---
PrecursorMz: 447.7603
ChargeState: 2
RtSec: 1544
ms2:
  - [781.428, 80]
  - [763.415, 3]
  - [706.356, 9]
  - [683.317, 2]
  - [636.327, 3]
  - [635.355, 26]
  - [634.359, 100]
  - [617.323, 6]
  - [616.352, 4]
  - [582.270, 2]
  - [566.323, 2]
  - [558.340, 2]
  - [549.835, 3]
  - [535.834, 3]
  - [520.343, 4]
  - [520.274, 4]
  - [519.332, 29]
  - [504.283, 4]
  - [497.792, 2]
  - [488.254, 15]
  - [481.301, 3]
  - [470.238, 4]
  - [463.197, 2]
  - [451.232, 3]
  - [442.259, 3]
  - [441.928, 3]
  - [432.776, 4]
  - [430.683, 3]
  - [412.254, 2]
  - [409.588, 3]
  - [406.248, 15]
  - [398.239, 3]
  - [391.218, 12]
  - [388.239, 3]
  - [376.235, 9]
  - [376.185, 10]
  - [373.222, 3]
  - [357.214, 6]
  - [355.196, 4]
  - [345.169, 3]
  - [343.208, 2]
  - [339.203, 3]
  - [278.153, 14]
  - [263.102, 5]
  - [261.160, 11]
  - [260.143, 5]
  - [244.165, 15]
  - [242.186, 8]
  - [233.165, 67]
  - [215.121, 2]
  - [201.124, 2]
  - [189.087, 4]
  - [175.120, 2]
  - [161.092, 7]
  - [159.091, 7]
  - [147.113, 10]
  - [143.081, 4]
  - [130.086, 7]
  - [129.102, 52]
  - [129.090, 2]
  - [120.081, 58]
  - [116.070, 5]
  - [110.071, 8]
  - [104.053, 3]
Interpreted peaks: 147.113 = y1 | 278.153 = y2 | 406.248 = y3 | 519.332 = y4 | 634.359 = y5 | 781.428 = y6 | 391.218 = y6^2 | 261.160 = b2 | 376.185 = b3 | 129.102 = y1-18 | 130.086 = y1-17 | 260.143 = y2-18 | 388.239 = y3-18 | 616.352 = y5-18 | 763.415 = y6-18 | 233.165 = a2 | 242.186 = internal LK | 263.102 = internal FD | 357.214 = internal DLK | 488.254 = internal DLKM | 504.283 = internal FDLK | 104.053 = immonium M | 120.081 = immonium F
Best candidate: LFDLKMK (confidence 99%)
PTMs: none; Calculated mass: 893.5045 Da; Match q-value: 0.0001

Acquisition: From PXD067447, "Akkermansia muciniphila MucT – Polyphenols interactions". The sample derives from Akkermansia muciniphila ATCC BAA-835. Sample details: strain: MucT (ATCC BAA-835); material: cells; medium: basal medium; treatment: vehicle control; time: 21 h. Protease used: trypsin. The instrument was Orbitrap Exploris 480, and the fragmentation method was HCD.